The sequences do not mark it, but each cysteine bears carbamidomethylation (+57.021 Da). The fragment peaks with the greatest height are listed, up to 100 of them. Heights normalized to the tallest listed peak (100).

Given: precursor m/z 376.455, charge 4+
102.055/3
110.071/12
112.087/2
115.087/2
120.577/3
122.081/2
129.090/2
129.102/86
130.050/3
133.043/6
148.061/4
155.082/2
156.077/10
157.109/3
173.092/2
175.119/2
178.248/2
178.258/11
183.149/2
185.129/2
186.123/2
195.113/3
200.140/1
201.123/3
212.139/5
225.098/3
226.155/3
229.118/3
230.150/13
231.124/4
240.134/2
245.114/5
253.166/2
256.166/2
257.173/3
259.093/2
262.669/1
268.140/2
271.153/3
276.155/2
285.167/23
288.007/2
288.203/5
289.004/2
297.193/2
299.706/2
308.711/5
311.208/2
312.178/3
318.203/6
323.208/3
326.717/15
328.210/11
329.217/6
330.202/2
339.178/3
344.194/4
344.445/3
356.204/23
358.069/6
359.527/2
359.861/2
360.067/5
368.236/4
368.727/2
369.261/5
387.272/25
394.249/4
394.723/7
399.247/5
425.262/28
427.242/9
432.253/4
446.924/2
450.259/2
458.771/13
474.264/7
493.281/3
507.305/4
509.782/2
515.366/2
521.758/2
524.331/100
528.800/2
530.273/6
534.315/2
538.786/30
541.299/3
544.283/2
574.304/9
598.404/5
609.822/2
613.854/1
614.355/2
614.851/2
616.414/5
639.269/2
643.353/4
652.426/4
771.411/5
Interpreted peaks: 148.061 y1 +E, 394.723 y6^2+, 458.771 y7^2+ +K, 538.786 y8^2+ +C, 359.527 y8^3+, 574.304 y9^2+ +A, 609.822 y10^2+ +A, 285.167 b2 +RQ, 356.204 b3 +A, 427.242 b4 +A, 130.050 y1-H2O, 544.283 y4-NH3, 643.353 y5-NH3, 771.411 y6-NH3, 450.259 y7-NH3^2+, 530.273 y8-NH3^2+, 268.140 b2-NH3, 339.178 b3-NH3, 257.173 a2, 328.210 a3, 399.247 a4, 102.055 E immonium, 112.087 R-NH3 immonium, 133.043 C(cam) immonium, 359.861 y8^3+ isotope
Interpretation: RQAACKQVRRTE
Assignment confidence: 99%
Elemental formula: C59H107N25O19S
Explained intensity: 27%
Bond coverage: 6 of 11
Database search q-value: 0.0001
Measured neutral mass: 1501.791 Da

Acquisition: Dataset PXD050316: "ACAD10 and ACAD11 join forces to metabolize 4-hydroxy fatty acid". The material is from Homo sapiens. The sample: material: cell lysate affinity pull-down; extract: anti-HA pull-down. Proteins were cut into peptides with Glu-C. The mass spectrometer used was Orbitrap Fusion Lumos, with HCD as the fragmentation method.